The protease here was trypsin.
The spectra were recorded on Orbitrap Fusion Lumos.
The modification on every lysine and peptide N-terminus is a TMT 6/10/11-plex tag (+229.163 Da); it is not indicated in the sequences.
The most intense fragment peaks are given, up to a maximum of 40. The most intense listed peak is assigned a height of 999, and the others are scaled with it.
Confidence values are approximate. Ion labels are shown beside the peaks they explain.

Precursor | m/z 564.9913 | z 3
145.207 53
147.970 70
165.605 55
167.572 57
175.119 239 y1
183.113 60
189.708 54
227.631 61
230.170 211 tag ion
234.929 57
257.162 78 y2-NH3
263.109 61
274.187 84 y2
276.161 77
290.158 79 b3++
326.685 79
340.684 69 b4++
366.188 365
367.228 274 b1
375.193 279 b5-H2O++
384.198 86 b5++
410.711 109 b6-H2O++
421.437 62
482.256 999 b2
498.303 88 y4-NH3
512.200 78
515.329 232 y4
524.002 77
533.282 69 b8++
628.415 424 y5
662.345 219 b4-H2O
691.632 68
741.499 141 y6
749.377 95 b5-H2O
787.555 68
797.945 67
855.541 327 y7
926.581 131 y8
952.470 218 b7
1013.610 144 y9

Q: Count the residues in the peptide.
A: The peptide has 13 residues.

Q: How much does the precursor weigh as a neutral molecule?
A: 1691.952 Da; that is (m/z − 1.00728) times 3.

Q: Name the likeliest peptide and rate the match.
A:
* HDPTSANLLQLVR [high]

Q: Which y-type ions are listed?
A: y1, y2, y4, y5, y6, y7, y8 and y9.

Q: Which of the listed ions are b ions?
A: b1, b2, b3, b4, b5, b7 and b8.